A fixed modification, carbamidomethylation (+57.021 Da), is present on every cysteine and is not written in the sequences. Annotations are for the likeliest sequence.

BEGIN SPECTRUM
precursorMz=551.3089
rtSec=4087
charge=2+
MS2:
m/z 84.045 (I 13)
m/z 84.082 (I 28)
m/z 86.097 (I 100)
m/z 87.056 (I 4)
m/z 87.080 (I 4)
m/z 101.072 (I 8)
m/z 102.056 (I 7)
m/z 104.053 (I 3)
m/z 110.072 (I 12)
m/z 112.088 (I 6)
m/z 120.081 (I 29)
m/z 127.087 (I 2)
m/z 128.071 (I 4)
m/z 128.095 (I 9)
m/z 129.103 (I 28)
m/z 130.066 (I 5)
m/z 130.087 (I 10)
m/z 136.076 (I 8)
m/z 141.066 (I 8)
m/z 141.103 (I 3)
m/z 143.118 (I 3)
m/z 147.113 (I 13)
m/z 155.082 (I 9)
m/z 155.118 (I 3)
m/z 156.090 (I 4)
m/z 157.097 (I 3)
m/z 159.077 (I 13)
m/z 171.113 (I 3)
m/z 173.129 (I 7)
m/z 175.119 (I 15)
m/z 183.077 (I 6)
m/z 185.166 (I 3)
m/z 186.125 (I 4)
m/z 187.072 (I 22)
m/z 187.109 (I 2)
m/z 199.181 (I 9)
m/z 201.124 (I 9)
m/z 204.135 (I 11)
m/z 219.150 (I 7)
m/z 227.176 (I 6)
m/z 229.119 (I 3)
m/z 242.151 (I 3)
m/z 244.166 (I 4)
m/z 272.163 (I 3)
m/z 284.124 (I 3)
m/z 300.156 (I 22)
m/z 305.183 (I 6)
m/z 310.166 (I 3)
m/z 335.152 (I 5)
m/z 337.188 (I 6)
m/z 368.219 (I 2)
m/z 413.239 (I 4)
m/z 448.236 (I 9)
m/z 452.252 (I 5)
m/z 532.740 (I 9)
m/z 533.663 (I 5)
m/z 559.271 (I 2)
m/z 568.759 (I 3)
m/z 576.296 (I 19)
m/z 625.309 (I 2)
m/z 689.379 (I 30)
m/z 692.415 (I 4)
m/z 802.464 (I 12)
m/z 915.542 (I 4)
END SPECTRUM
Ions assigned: y1 +R = 175.119, y2 +C = 335.152, y3 +L = 448.236, y4 +Q = 576.296, y5 +L = 689.379, y6 +L = 802.464, y7 +L = 915.542, b2 +GE = 187.072, b3 +L = 300.156, b4 +L = 413.239, y4-17 = 559.271, a2 = 159.077, a3 = 272.163, int LL-28 = 199.181, int LL = 227.176, int LQ = 242.151, imm(E-18) = 84.045, imm(L/I) = 86.097, imm(Q) = 101.072, imm(E) = 102.056, imm(R-17) = 112.088
First choice: GELLLQLCR - high
Calculated mass: 1100.6012 Da
Precursor error: +1.8 ppm
Cleavages seen: 7 of 8
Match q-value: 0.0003
Source protein: N-alpha-acetyltransferase 15, NatA auxiliary subunit (NAA15, Q9BXJ9)
Organism: Homo sapiens

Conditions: Organism(s): Homo sapiens. The sample: treatment: vehicle (DMSO); time: 7 h; method: label-free. Cleavage enzyme: trypsin. Fragmented using HCD.